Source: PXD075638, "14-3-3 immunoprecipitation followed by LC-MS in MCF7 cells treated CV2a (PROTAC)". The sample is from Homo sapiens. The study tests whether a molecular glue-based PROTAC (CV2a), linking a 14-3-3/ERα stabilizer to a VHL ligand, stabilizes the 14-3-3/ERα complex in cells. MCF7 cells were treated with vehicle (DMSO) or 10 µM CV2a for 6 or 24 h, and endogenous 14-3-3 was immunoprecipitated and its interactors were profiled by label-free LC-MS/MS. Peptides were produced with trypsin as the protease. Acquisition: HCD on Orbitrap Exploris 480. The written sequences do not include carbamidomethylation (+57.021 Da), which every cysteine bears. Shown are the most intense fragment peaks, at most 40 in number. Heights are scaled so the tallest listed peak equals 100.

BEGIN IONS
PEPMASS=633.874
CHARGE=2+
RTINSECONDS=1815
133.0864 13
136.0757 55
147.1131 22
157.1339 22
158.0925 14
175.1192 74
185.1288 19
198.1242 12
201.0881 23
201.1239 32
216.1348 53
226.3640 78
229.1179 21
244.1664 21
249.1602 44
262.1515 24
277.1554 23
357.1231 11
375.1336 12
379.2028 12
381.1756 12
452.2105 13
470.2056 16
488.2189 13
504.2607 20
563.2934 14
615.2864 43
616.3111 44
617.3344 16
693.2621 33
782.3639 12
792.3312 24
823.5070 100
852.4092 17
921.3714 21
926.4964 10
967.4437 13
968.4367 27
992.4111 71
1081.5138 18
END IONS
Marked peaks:
mz,ion
147.1131,y1
201.1239,a2
229.1179,b2
244.1664,y2
823.5070,y8
Best candidate: DLSKPIGVVNPK
Assignment confidence: 90%
Intensity explained: 17%
Bond coverage: 4 of 11
Protein match: Neurobeachin-like protein 2 (NBEAL2, Q6ZNJ1)
Order not shown by the fragments: D1-L2, S3-K4, P5-N10
Further peaks fit a co-eluting peptide: YLAEVACGDDR [z=2] - y1 175.1192, b2 277.1554, y6 693.2621, y7 792.3312, y8 921.3714, y9 992.4111